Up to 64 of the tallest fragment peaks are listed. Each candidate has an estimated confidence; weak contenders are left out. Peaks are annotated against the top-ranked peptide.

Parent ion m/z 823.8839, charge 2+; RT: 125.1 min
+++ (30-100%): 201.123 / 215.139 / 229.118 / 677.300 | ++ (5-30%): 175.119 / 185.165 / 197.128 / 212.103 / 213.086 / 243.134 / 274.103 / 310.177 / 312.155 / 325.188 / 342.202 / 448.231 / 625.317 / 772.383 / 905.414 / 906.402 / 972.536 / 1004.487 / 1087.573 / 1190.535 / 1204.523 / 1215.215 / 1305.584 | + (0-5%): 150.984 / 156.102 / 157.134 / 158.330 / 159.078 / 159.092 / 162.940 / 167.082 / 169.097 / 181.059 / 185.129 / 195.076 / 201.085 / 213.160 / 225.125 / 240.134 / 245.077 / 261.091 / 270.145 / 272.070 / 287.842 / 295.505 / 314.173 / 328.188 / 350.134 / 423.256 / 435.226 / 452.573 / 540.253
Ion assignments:
int(TG) 159.08
int(IT-H2O) 197.13
a_2 201.12
int(IT) 215.14
b_2 229.12
int(DE) 245.08
int(EM) 261.09
int(TGD) 274.10
y_2 310.18
b_3 342.20
int(FSD) 350.13
y_3 423.26
y_5 625.32
y_6 772.38
y_10 1204.52
y_11 1305.58
Sequence: DIITGDEMFSDIYK
Probability correct: 0.99
Close rivals: nothing close
Chemical formula: C73H111N15O26S; Calculated monoisotopic mass: 1645.7545 Da; Mass error: -0.8 ppm; Matched intensity: 53%; Residues the ladder does not order: D1-I2, G5-M8, S10-D11, Y13-K14

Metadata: The study asks how the proteome of the anoxia-tolerant crucian carp responds to anoxia and reoxygenation. Brain, heart and liver from fish kept in normoxia, five days of anoxia, or five days of anoxia plus one day of reoxygenation (six fish per group) were analysed by label-free proteomics. Enzyme used for proteolysis: trypsin. These spectra were measured on Q Exactive.